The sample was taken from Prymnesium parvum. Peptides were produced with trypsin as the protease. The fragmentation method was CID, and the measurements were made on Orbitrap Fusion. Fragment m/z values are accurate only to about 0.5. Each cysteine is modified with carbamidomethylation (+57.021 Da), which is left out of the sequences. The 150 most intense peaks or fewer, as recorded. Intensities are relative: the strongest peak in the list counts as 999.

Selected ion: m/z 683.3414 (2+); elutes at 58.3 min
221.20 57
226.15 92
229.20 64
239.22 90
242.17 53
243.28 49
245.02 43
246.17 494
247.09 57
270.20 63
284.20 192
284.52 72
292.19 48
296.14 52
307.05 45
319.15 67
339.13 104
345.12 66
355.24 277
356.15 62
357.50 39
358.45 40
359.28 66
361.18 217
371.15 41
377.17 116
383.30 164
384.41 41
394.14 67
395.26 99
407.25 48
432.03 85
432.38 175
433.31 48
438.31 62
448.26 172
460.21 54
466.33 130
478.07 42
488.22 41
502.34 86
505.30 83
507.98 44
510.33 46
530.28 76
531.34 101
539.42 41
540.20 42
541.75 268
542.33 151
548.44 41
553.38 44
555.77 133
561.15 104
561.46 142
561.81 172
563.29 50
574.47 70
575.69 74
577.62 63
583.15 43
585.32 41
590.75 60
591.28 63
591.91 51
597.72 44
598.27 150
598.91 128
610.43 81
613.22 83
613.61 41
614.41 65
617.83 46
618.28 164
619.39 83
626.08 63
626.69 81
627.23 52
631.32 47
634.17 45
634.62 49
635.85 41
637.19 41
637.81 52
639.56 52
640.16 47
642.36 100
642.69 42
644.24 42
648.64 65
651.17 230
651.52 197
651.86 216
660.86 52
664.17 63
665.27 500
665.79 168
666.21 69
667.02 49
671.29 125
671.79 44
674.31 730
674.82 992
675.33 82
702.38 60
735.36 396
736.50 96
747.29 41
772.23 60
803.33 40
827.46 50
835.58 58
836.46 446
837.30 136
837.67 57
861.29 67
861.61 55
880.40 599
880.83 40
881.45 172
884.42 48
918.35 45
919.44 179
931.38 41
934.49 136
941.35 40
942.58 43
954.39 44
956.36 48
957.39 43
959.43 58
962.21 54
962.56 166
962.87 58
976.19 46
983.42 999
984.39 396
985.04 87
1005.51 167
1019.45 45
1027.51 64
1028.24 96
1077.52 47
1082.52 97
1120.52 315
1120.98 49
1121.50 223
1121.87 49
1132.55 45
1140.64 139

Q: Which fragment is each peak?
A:
y2 246.17
b3 284.20
a4 355.24
y3 361.18
b4 383.30
b4 13C 384.41
a5 502.34
b5 530.28
y5 531.34
y10²⁺ 541.75
y11²⁺ 598.27
b6 631.32
precursor-H2O²⁺ 674.82
y7 735.36
y7 13C 736.50
y8 836.46
y8 13C 837.30
b9 934.49
y9 983.42
y9 13C 984.39
b10 1005.51
y10 1082.52
b11 1120.52

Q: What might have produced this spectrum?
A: IGLVM[Oxidation]TGM[Oxidation]VADAR - very strong

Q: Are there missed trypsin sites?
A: No, none.